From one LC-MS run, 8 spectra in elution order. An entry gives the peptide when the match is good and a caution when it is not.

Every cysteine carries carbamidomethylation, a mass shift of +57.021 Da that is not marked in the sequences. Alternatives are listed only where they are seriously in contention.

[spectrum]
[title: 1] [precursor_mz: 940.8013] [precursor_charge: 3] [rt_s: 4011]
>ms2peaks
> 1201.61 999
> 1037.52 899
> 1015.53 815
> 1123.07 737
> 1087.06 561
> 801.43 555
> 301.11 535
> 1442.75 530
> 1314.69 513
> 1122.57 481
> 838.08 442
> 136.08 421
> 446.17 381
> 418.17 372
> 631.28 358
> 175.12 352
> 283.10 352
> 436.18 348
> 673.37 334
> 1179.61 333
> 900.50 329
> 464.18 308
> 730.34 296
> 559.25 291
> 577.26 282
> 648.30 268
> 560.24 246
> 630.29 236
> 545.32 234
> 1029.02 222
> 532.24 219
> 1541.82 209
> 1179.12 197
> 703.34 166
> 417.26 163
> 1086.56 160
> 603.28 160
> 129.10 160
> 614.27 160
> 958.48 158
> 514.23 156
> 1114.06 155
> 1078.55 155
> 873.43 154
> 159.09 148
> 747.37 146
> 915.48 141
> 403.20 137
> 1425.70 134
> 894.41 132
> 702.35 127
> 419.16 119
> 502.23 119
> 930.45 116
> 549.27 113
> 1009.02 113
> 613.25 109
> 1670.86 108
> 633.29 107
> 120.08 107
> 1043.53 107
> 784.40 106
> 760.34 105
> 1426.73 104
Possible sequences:
#1 EGNYLAVGTSSAEVQLWDVQ(+0.98)QQKRL	0.35
#2 EGNYLAVGTSSAEVQLWDVQQ(+0.98)QKRL	0.35
#3 EGNYLAVGTSSAEVQLWDVQQQ(+0.98)KRL	0.20
The doubt is over which residue is modified.
Measured neutral mass: 2819.382 Da
Peak annotations for the leading candidate: 1201.61: y9 | 1037.52: y18^2+ | 1015.53: y8 | 1123.07: y20^2+ isotope | 1087.06: y19^2+ | 301.11: b3 | 1442.75: y11 | 1314.69: y10 | 1122.57: y20^2+ | 136.08: Y immonium | 446.17: b4-H2O | 631.28: b6-NH3 | 283.10: b3-H2O | 1179.61: y21^2+ isotope | 900.50: y7 | 464.18: b4 | 730.34: b7-NH3 | 559.25: b5-H2O | 577.26: b5 | 648.30: b6 | 560.24: b5-NH3 | 630.29: b6-H2O | 1029.02: y18-NH3^2+ | 1541.82: y12 | 1179.12: y21^2+ | 958.48: y16^2+ | 1114.06: y20-NH3^2+ | 1078.55: y19-NH3^2+ | 159.09: W immonium | 747.37: b7 | 1009.02: y17^2+ | 1670.86: y13

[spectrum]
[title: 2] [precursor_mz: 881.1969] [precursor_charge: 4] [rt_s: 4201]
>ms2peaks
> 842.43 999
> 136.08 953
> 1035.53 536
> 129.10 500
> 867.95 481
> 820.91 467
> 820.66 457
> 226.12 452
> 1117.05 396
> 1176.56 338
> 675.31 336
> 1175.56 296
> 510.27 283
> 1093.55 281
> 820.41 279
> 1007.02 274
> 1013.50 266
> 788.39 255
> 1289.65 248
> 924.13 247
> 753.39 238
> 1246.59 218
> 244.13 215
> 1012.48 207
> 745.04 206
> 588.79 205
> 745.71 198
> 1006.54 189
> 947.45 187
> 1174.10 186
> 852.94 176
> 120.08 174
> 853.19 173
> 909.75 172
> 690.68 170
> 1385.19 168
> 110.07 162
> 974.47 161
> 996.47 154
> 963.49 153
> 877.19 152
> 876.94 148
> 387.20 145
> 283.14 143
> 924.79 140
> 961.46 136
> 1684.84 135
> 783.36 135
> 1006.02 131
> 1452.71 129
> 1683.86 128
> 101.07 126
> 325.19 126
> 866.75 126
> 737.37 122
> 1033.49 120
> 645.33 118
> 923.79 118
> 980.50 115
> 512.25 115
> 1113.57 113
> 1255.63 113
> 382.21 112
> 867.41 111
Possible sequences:
#1 DKPANVQPYYLYGSKPLNIAYSHIYSSYRN	0.90
Measured neutral mass: 3520.758 Da | Order not fixed by the main ion series: D1-K2, P3-Q7, P8-Y9, K15-N18, I19-N30
Peak annotations: 136.08: Y immonium | 1035.53: y18^2+ | 820.91: y28^4+ 2nd isotope | 820.66: y28^4+ isotope | 226.12: b2-H2O | 1117.05: y19^2+ | 1176.56: b10 | 510.27: PANVQ internal | 1093.55: y28^3+ | 820.41: y28^4+ | 1007.02: y17^2+ | 1013.50: b9 | 1289.65: b11 | 924.13: y23^3+ isotope | 753.39: b7 | 244.13: b2 | 745.04: y19^3+ | 588.79: b10^2+ | 690.68: y18^3+ | 1385.19: y23^2+ | 110.07: H immonium | 996.47: b9-NH3 | 963.49: y16^2+ | 877.19: p-NH3^4+ isotope | 876.94: p-NH3^4+ | 283.14: PAN internal | 1452.71: b12 | 101.07: Q immonium | 325.19: VQP internal | 737.37: y12^2+ | 645.33: b11^2+ | 923.79: y23^3+ | 382.21: PANV internal

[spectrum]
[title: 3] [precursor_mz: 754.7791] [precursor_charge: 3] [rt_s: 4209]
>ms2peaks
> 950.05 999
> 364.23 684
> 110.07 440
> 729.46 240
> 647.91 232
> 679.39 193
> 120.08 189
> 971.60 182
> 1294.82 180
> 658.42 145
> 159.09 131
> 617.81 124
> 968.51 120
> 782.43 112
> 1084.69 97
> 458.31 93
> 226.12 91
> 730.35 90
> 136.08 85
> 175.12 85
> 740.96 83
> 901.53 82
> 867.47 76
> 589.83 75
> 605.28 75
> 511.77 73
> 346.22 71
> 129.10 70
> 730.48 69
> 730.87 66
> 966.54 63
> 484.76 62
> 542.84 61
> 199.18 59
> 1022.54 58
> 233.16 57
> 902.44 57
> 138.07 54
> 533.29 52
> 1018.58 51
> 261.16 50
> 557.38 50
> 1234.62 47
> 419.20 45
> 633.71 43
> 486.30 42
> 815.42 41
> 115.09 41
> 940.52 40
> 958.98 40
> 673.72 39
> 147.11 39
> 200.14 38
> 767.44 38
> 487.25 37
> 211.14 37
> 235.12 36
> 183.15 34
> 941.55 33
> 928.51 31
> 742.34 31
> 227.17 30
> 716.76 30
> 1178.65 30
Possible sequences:
#1 LLHPPSHWPLIKATVGLIRN	0.90
Measured neutral mass: 2261.315 Da | Order not fixed by the main ion series: P5-H7, K12-N20
Peak annotations: 950.05: y17^2+ | 364.23: b3 | 110.07: H immonium | 647.91: y12^2+ | 679.39: y18^3+ | 971.60: y9 | 1294.82: y12 | 159.09: W immonium | 968.51: b8 | 782.43: b7 | 1084.69: y10 | 740.96: y13^2+ | 901.53: y16^2+ | 589.83: b10^2+ | 605.28: PPSHW internal | 346.22: b3-H2O | 484.76: b8^2+ | 542.84: y10^2+ | 199.18: a2 | 533.29: b9^2+ | 1018.58: y18^2+ | 419.20: HPPS internal | 633.71: y17^3+ | 486.30: y9^2+ | 200.14: KA internal | 211.14: PL internal | 235.12: HP internal | 183.15: PL-CO internal | 227.17: b2 | 1178.65: b10

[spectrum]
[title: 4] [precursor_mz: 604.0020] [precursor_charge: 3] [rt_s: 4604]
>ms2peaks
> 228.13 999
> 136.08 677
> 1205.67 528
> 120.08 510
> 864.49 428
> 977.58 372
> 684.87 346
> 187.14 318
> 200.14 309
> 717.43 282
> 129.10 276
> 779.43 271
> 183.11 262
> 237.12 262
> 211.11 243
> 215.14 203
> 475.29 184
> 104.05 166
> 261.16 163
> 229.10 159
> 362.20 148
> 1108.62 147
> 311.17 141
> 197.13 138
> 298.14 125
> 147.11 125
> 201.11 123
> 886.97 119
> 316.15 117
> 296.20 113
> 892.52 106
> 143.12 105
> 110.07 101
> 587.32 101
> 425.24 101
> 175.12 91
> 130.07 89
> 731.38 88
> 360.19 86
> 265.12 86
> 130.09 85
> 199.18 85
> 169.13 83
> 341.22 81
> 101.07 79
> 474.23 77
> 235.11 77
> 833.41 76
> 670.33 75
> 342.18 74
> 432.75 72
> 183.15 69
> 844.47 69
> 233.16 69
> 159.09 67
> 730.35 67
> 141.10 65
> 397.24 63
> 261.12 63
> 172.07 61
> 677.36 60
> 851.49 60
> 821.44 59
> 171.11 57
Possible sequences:
#1 LNITYPMLFKLTNKN	0.98
Measured neutral mass: 1808.984 Da | Order not fixed by the main ion series: L1-N2, K10-N13, K14-N15
Peak annotations: 228.13: b2 | 136.08: Y immonium | 1205.67: y10 | 120.08: F immonium | 864.49: y7 | 977.58: y8 | 684.87: y11^2+ | 187.14: IT-CO internal | 200.14: a2 | 717.43: y6 | 237.12: TY-CO internal | 211.11: b2-NH3 | 215.14: IT internal | 104.05: M immonium | 261.16: y2 | 229.10: PM internal | 1108.62: y9 | 197.13: IT-H2O internal | 201.11: PM-CO internal | 587.32: b5-H2O | 425.24: b4-NH3 | 265.12: TY internal | 341.22: b3 | 342.18: PML internal | 432.75: y7^2+ | 261.12: YP internal

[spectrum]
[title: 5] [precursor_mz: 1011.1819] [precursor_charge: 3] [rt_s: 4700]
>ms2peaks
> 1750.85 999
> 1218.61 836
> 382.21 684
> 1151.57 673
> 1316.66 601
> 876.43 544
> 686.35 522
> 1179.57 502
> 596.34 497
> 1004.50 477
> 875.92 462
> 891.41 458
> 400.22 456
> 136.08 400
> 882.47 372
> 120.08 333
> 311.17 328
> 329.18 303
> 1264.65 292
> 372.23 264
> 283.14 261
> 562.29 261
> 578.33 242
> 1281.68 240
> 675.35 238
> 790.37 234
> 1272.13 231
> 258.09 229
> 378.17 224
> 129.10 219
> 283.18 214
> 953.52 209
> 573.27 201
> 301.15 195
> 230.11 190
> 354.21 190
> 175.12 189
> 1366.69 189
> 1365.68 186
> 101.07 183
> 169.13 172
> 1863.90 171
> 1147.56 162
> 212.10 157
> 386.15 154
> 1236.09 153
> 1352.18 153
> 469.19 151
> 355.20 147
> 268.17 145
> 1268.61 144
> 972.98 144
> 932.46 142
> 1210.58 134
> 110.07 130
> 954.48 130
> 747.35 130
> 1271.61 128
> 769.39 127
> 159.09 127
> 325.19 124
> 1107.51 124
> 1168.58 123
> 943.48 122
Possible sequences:
#1 AGTVAPVPCTTLLPCQ(+0.98)TLFLTDEEKRL	0.90
Measured neutral mass: 3030.524 Da | Order not fixed by the main ion series: A1-T3, P6-V7, P8-T10, T11-L12, P14-L27
Peak annotations: 1750.85: y14 | 1218.61: y20^2+ | 382.21: b5-H2O | 1316.66: y22^2+ | 876.43: y14^2+ isotope | 686.35: PCTTLL internal | 596.34: b7 | 875.92: y14^2+ | 400.22: b5 | 120.08: F immonium | 311.17: b4-H2O | 329.18: b4 | 372.23: a5 | 578.33: b7-H2O | 1281.68: b13 | 573.27: PCTTL internal | 230.11: b3 | 101.07: a2 | 1863.90: b18-H2O | 212.10: b3-H2O | 1352.18: y23^2+ | 268.17: VAP internal | 954.48: b10 | 1168.58: b12

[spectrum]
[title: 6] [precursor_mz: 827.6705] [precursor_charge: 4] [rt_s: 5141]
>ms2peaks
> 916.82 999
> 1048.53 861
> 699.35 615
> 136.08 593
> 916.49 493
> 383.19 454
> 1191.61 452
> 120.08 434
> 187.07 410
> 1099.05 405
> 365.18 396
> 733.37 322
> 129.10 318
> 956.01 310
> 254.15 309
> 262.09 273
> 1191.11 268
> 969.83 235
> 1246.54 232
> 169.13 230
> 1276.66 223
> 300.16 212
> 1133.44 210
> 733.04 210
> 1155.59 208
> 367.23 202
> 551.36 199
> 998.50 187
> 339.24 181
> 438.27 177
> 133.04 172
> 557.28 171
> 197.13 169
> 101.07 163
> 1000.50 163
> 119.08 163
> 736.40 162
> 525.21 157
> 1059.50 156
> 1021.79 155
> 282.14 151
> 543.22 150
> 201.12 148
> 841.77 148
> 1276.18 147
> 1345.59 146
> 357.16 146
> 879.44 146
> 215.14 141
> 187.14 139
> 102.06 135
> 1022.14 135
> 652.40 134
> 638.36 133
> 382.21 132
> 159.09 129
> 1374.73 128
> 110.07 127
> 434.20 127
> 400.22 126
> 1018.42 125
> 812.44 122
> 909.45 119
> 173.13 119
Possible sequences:
#1 EGLTCPVGIALTPKGQ(+0.98)LLVLDCWDHCIKI	0.90
Measured neutral mass: 3306.653 Da | Order not fixed by the main ion series: E1-G2, P6-V7, G8-I9, P13-Q16, L17-L20, D21-C26, I27-I29
Peak annotations: 916.82: y24^3+ isotope | 1048.53: y17^2+ | 699.35: y17^3+ | 916.49: y24^3+ | 383.19: b4-H2O | 1191.61: y20^2+ isotope | 187.07: b2 | 1099.05: y18^2+ | 733.37: y18^3+ isotope | 254.15: PVG internal | 1191.11: y20^2+ | 969.83: y25^3+ | 1246.54: y9 | 300.16: b3 | 733.04: y18^3+ | 1155.59: y19^2+ | 367.23: PVGI internal | 551.36: PVGIAL internal | 998.50: b10 | 438.27: PVGIA internal | 133.04: C(cam) immonium | 282.14: b3-H2O | 543.22: b5-H2O | 1276.18: y22^2+ | 357.16: CPV internal | 187.14: y3^2+ | 102.06: a1 | 159.09: W immonium | 110.07: H immonium | 812.44: b16^2+ | 909.45: b9-H2O

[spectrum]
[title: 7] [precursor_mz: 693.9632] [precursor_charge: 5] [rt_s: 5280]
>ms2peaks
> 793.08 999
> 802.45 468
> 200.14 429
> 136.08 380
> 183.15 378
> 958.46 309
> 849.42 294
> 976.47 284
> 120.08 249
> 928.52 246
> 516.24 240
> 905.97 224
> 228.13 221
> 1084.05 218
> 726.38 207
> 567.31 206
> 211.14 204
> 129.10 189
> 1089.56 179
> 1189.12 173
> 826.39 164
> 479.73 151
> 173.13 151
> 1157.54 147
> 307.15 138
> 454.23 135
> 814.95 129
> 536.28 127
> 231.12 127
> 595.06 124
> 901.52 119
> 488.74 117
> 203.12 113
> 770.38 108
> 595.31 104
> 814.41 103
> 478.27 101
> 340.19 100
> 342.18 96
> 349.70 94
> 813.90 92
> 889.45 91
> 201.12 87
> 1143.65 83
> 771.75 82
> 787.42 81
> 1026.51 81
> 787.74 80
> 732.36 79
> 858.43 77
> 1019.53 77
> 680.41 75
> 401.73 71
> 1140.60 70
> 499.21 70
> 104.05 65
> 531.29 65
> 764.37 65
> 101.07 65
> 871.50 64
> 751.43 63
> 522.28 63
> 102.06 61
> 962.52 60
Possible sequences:
#1 SKGDQPLYSIPIENILAVEKLEEESFKM(+15.99)KN	0.99
Measured neutral mass: 3464.780 Da | Order not fixed by the main ion series: S1-Q5, E19-E24, K27-N30
Peak annotations: 793.08: y20^3+ | 200.14: NI-CO internal | 136.08: Y immonium | 183.15: PL-CO internal | 958.46: b9-H2O | 849.42: y14^2+ | 976.47: b9 | 120.08: F immonium | 516.24: b5 | 905.97: y15^2+ | 228.13: NI internal | 1084.05: y18^2+ | 726.38: b7 | 567.31: PIENI internal | 211.14: PL internal | 1089.56: b10 | 1189.12: y20^2+ | 479.73: b9-H2O^2+ | 173.13: SI-CO internal | 307.15: b6^2+ | 454.23: DQPL internal | 536.28: y4 | 488.74: b9^2+ | 770.38: y6 | 814.41: y13^2+ isotope | 340.19: PIE internal | 342.18: y5^2+ | 813.90: y13^2+ | 889.45: b8 | 201.12: SI internal | 1019.53: y17^2+ | 1140.60: y19^2+ | 499.21: b5-NH3 | 104.05: M immonium | 764.37: y12^2+ | 101.07: Q immonium | 102.06: E immonium | 962.52: y16^2+

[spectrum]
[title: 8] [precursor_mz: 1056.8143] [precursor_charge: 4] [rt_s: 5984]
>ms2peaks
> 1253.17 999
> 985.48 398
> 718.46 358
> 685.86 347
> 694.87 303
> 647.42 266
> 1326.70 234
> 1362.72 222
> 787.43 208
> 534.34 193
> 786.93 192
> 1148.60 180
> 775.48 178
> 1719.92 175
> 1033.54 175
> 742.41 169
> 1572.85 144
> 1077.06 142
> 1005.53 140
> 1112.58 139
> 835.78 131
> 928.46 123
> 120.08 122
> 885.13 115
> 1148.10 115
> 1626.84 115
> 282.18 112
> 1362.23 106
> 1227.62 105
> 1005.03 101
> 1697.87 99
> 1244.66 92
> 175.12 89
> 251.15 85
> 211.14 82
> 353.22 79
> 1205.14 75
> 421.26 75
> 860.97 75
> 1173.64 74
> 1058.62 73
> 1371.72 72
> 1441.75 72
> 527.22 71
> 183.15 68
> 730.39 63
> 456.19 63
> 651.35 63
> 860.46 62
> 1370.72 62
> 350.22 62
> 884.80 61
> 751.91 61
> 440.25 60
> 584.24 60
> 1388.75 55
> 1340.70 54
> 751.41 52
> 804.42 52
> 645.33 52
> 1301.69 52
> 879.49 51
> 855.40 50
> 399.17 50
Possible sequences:
#1 HLVALLAGPWDQSLAFPLAASGPTLAGQTLKGPWNN(+0.98)LERL	0.40
#2 HLVALLAGPWDQSLAFPLAASGPTLAGQTLKGPWN(+0.98)NLERL	0.30
#3 HLVALLAGPWDQSLAFPLAASGPTLAGQ(+0.98)TLKGPWNNLERL	0.15
The doubt is over which residue is modified.
Measured neutral mass: 4223.228 Da
Peak annotations for the leading candidate: 1253.17: y24^2+ | 718.46: b7 | 685.86: b13-H2O^2+ | 694.87: b13^2+ | 647.42: b6 | 1326.70: y25^2+ | 1362.72: y26^2+ isotope | 787.43: b15^2+ isotope | 534.34: b5 | 786.93: b15^2+ | 1148.60: b23-NH3^2+ | 775.48: b8 | 1719.92: b16 | 1033.54: y19^2+ | 742.41: b14-H2O^2+ | 1572.85: b15 | 1077.06: y20^2+ | 1005.53: y18^2+ isotope | 1112.58: y21^2+ | 835.78: y24^3+ | 928.46: y7-NH3 | 120.08: F immonium | 885.13: y25^3+ isotope | 1148.10: y22^2+ | 1626.84: y14 | 282.18: PLA internal | 1362.23: y26^2+ | 1005.03: y18^2+ | 1697.87: y15 | 1244.66: y24-NH3^2+ | 251.15: b2 | 211.14: PL internal | 353.22: PLAA internal | 421.26: b4 | 860.97: b16^2+ isotope | 1173.64: b11 | 1058.62: b10 | 1371.72: b13-NH3 | 527.22: PWDQ internal | 183.15: PL-CO internal | 456.19: GPWD internal | 651.35: b12^2+ | 860.46: b16^2+ | 1370.72: b13-H2O | 350.22: b3 | 884.80: y25^3+ | 751.91: b14^2+ isotope | 440.25: PLAAS internal | 1388.75: b13 | 751.41: b14^2+ | 1301.69: b12 | 399.17: PWD internal

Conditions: Biological source: Homo sapiens. Recorded for this sample: extract: K-GG peptide immunoprecipitation; dose: 15 mg protein input. Fragmentation: HCD.